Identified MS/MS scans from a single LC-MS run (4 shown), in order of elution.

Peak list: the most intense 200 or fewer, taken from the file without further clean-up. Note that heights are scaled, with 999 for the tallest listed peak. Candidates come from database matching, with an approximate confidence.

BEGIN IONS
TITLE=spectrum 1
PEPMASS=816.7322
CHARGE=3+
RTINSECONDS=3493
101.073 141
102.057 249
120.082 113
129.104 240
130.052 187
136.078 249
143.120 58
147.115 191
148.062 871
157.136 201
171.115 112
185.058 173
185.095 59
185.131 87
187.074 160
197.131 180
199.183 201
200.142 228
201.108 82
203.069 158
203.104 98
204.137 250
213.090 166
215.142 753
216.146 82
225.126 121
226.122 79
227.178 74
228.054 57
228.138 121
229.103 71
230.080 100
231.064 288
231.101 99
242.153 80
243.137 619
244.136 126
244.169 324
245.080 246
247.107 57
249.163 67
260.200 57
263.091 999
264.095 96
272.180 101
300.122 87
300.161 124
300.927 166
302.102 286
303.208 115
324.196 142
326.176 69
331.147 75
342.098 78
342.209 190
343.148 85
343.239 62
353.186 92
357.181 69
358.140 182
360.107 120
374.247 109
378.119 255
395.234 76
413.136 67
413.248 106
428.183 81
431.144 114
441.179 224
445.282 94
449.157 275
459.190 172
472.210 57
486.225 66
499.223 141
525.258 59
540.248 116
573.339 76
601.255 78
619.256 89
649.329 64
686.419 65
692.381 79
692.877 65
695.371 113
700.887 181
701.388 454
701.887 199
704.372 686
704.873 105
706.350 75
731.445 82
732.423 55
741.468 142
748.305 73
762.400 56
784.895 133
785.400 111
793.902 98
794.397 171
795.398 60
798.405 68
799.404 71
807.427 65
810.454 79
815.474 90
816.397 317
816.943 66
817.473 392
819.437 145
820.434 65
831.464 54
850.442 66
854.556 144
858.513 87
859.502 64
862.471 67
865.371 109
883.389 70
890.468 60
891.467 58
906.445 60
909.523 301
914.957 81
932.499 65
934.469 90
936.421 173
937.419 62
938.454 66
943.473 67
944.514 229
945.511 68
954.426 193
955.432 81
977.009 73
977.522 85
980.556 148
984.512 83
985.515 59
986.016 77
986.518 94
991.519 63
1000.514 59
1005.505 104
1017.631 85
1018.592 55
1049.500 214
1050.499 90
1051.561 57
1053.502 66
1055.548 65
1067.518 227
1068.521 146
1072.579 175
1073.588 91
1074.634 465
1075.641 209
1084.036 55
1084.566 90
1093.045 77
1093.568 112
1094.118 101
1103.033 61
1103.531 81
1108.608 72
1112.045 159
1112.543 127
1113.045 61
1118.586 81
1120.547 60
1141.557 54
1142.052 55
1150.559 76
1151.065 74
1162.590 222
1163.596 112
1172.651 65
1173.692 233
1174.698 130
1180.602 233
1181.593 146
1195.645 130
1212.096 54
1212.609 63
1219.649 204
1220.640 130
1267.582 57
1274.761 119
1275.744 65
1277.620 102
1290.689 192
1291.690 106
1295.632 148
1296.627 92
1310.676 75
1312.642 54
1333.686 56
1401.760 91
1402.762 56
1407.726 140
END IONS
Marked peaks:
263.09  y2
148.06  y1
215.14  a2
243.14  b2
816.40  precursor+++
302.10  int. ADD
449.16  y4
378.12  y3
102.06  a1
136.08  imm Y
245.08  y2-H2O
1180.60  b11
1067.52  b10
1162.59  b11-H2O
1049.50  b10-H2O
954.43  b9
342.21  int. LID
130.05  y1-H2O
936.42  b9-H2O
794.40  b14++ iso1
1295.63  b12
1068.52  b10 iso1
784.90  b14-H2O++
300.16  int. IEG
225.13  b2-H2O
360.11  y3-H2O
431.14  y4-H2O
1163.60  b11-H2O iso1
785.40  b14-H2O++ iso1
865.37  b8-H2O
413.25  int. ALID
1277.62  b12-H2O
793.90  b14++
264.10  y2 iso1
1296.63  b12 iso1
934.47  b17-H2O++
1050.50  b10-H2O iso1
619.26  y6
216.15  a2 iso1
914.96  b16++
955.43  b9 iso1
1103.53  y20++ iso1
242.15  int. GLA
601.26  y6-H2O
1093.05  b20++
1150.56  b21++
1151.07  b21++ iso1
748.31  y7
883.39  b8
326.18  b3-H2O
357.18  int. GLAD
943.47  b17++
850.44  b15++
937.42  b9-H2O iso1
1103.03  y20++
906.45  b16-NH3++
525.26  b10-H2O++
1267.58  y11
1084.04  b20-H2O++
1142.05  b21-H2O++ iso1
1141.56  b21-H2O++
Interpretation: ELTSEDHAALIDKYIEGLADDE at M+1, firm
Backbone bonds with an ion: 14 of 21
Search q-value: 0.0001
Residues whose order the peaks leave open: E1-L2, T3-A8, K13-Y14

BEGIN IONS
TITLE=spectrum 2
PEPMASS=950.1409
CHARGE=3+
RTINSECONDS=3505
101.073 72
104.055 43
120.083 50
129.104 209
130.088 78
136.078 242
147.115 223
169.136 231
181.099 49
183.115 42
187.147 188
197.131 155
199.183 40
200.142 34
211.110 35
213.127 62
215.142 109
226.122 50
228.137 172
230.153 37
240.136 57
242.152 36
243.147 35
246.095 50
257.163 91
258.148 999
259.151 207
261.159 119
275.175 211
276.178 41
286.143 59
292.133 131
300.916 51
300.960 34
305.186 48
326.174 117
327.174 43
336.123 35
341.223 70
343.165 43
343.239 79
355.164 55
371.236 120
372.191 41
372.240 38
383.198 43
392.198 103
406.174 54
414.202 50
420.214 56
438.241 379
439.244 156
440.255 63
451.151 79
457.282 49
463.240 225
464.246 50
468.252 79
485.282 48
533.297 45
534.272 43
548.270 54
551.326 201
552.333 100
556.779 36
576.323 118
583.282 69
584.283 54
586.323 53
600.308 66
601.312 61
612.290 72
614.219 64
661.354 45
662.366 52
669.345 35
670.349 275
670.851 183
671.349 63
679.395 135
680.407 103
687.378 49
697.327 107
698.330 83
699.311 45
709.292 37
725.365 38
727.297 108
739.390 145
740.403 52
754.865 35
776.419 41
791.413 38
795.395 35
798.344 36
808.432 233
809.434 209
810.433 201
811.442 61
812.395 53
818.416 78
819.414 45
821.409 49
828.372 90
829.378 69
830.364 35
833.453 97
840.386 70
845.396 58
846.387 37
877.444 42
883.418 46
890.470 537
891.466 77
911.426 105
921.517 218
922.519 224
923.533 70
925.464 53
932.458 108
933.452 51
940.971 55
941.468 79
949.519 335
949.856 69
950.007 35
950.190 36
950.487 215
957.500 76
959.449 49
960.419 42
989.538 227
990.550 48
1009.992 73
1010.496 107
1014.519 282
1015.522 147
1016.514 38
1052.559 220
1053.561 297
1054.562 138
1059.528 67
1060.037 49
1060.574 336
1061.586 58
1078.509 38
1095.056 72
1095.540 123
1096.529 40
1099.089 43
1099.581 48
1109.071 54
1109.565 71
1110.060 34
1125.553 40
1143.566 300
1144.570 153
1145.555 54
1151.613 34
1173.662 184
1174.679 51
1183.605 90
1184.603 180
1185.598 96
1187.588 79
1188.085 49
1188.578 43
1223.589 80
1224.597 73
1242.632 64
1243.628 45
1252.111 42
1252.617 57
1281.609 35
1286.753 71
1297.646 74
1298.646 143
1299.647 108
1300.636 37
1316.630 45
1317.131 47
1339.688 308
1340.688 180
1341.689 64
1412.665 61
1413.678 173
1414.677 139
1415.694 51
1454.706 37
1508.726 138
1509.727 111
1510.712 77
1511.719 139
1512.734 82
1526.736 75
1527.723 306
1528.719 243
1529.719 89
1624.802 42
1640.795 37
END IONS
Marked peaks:
1339.69  y12
1143.57  y10
1014.52  y9
670.35  y12++
136.08  imm Y
463.24  y4
147.12  y1
129.10  y1-H2O
670.85  y12++ iso1
1340.69  y12 iso1
228.14  b2
1144.57  y10 iso1
1015.52  y9 iso1
739.39  y6
1508.73  b13
1095.54  b9
261.16  y2
576.32  y5
326.17  int. PVE
1509.73  b13 iso1
932.46  b8
1010.50  b18-H2O++
392.20  y3
1223.59  b10
818.42  b7
130.09  y1-NH3
957.50  y8
1224.60  b10 iso1
101.07  imm Q
1242.63  y11
1341.69  y12 iso2
440.26  b4-NH3
671.35  y12++ iso2
286.14  int. LGD
406.17  int. NYQ
548.27  b9++
586.32  b5
120.08  imm F
464.25  y4 iso1
414.20  int. QLGD
687.38  b6
457.28  b4
1243.63  y11 iso1
819.41  b7 iso1
104.06  imm M
383.20  int. LGDP
1125.55  y10-H2O
1078.51  b9-NH3
1454.71  y13
243.15  y2-H2O
211.11  b2-NH3
754.87  b13++
200.14  a2
Interpretation: LNKTETMNYQLGDPVEGFAYIAMNK at M+1, firm
Backbone bonds with an ion: 20 of 24
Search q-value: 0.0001
Residues whose order the peaks leave open: L1-N2, K3-T4, L11-G12, F18-A19

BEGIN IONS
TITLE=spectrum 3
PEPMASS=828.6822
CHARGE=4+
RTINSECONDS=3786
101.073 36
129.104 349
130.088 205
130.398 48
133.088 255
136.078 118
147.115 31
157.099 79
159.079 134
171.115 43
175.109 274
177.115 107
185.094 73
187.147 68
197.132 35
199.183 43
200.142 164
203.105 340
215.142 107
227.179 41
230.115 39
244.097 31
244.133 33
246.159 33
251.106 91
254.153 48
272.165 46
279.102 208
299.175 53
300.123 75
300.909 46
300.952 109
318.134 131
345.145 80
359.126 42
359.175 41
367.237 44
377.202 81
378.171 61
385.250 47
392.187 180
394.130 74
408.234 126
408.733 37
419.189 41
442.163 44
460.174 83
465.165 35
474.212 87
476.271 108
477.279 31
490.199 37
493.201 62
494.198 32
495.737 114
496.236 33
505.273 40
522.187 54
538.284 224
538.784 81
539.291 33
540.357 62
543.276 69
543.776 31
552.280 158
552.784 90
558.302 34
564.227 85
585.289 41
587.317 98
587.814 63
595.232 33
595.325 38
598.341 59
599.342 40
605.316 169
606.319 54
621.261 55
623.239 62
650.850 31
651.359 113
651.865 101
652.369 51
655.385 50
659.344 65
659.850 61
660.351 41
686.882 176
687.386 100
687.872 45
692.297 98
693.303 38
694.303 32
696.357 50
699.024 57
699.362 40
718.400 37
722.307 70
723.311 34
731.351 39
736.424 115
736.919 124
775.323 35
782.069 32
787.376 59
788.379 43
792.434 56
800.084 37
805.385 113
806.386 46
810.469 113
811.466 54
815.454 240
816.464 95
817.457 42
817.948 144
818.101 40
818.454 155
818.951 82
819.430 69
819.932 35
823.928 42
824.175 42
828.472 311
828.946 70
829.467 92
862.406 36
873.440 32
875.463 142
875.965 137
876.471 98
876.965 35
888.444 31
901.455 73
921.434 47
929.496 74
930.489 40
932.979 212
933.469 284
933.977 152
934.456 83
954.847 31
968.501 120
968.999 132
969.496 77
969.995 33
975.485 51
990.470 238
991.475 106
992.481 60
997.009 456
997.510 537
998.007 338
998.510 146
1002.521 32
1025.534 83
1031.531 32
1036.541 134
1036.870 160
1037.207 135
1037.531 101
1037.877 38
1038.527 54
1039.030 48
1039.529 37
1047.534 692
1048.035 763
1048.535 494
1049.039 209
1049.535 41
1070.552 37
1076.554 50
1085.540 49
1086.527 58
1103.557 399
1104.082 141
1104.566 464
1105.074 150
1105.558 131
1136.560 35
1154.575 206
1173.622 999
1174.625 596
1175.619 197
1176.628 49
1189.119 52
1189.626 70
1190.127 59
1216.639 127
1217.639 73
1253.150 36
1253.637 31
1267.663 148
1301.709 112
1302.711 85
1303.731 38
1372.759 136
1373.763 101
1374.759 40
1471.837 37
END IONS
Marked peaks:
1173.62  y10
1048.04  y19++ iso1
1047.53  y19++
1174.63  y10 iso1
997.51  y18++ iso1
1048.54  y19++ iso2
1104.57  b10 iso1
997.01  y18++
1103.56  b10
203.11  b2
998.01  y18++ iso2
175.11  a2
815.45  y7
990.47  b9
932.98  y16++
1049.04  y19++ iso3
279.10  int. DY
1175.62  y10 iso2
686.88  y12++
605.32  y5
200.14  int. AK
1036.87  y28+++ iso1
552.28  b10++
818.45  y14++ iso1
998.51  y18++ iso3
817.95  y14++
875.46  y15++
1104.08  y20++
875.97  y15++ iso1
1372.76  y12
1037.21  y28+++ iso2
159.08  int. TG
1036.54  y28+++
969.00  y17++ iso1
318.13  b3
1216.64  b11
408.23  y7++
736.92  y13++ iso1
968.50  y17++
136.08  imm Y
736.42  y13++
495.74  b9++
651.36  y11++
805.39  b7
1301.71  y11
476.27  y4
215.14  int. IT
991.48  b9 iso1
651.87  y11++ iso1
1373.76  y12 iso1
687.39  y12++ iso1
876.47  y15++ iso2
587.32  y10++
692.30  b6
816.46  y7 iso1
251.11  int. DY-CO
552.78  b10++ iso1
1302.71  y11 iso1
818.95  y14++ iso2
377.20  y3
345.15  int. TGAD
969.50  y17++ iso2
300.12  b3-H2O
929.50  y8
394.13  int. DDY
185.09  b2-H2O
1217.64  b11 iso1
1189.63  y22++ iso1
543.28  b10-H2O++
187.15  int. IT-CO
659.34  b12++
587.81  y10++ iso1
493.20  int. DDYV
378.17  int. DYV
659.85  b12++ iso1
992.48  b9 iso2
1190.13  y22++ iso2
787.38  b7-H2O
1086.53  b10-NH3
606.32  y5 iso1
299.18  int. IQG
1189.12  y22++
652.37  y11++ iso2
1085.54  b10-H2O
1176.63  y10 iso3
254.15  int. ITG-H2O
385.25  int. GLIT
806.39  b7 iso1
272.17  int. ITG
171.12  int. GL
199.18  int. LI-CO
788.38  b7-H2O iso1
823.93  precursor-NH3++++
824.18  precursor-NH3++++ iso1
359.13  int. GADD
660.35  b12++ iso2
359.18  int. PFN
227.18  int. LI
1374.76  y12 iso2
230.12  int. TGA
693.30  b6 iso1
1471.84  y13
718.40  y6
408.73  y7++ iso1
490.20  int. DMDK
1253.15  y23++
101.07  imm Q
197.13  int. IT-H2O
876.97  y15++ iso3
465.17  int. ADDY
246.16  y2
244.13  int. DK
496.24  b9++ iso1
970.00  y17++ iso3
694.30  b6 iso2
244.10  int. GAD
543.78  b10-H2O++ iso1
477.28  y4 iso1
Interpretation: TTDMDKIQGLITGADDYVAKPFNPLEVMAR at M+2, firm
Backbone bonds with an ion: 24 of 29
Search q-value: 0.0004
Residues whose order the peaks leave open: M4-K6, P21-F22, A29-R30

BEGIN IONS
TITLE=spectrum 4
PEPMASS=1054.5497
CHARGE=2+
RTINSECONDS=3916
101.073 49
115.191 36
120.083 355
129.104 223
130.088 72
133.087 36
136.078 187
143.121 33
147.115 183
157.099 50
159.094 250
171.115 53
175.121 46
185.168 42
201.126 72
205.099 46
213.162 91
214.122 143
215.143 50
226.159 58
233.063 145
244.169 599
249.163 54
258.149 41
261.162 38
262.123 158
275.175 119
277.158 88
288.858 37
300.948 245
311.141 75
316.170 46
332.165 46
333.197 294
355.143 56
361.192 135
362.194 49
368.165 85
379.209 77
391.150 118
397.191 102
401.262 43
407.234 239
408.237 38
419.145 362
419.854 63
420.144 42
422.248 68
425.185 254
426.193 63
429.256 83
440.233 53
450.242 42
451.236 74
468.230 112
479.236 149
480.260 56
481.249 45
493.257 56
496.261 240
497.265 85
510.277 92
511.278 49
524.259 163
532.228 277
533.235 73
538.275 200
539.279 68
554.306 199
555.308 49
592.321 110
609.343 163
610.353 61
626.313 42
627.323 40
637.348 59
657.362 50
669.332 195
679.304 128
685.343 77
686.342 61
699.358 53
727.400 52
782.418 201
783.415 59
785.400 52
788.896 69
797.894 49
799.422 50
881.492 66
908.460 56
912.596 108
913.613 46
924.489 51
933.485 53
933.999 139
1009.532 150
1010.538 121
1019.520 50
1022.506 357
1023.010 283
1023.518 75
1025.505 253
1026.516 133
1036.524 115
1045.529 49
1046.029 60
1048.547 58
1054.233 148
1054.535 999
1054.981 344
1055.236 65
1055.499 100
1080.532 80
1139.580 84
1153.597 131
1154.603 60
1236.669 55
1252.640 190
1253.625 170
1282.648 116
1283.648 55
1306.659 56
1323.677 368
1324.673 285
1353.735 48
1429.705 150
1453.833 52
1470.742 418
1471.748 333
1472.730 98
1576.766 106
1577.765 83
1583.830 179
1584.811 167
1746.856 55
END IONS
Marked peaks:
244.17  y2
1470.74  y12
1323.68  y11
120.08  imm F
1471.75  y12 iso1
333.20  a4
1324.67  y11 iso1
425.19  int. GGFY
496.26  a5
407.23  y3
129.10  a2
782.42  y6
554.31  y4
669.33  y5
1252.64  y10
136.08  imm Y
147.12  y1
1583.83  y13
609.34  a6
524.26  b5
262.12  int. GGF
214.12  b3
361.19  b4
497.27  a5 iso1
368.17  int. GFY
1080.53  b10-H2O
130.09  y1-NH3
881.49  y7
426.19  int. GGFY iso1
1046.03  precursor-NH3++ iso1
637.35  b6
783.42  y6 iso1
226.16  y2-H2O
1306.66  y11-NH3
157.10  b2
555.31  y4 iso1
362.19  b4 iso1
101.07  imm Q
1045.53  precursor-NH3++
481.25  int. GFYL
408.24  y3 iso1
Interpretation: VGGFYLFANEQVLDFYPK at M+1, firm
Backbone bonds with an ion: 14 of 17
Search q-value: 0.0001
Residues whose order the peaks leave open: V1-G2, N9-Q11

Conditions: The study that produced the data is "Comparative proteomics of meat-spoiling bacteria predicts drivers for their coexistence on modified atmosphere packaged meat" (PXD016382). Sample conditions: material: bacterial cells; medium: meat simulation medium; time: exponential growth phase. Peptides were produced with trypsin as the protease. Fragmentation by HCD; spectra measured on Q Exactive HF-X.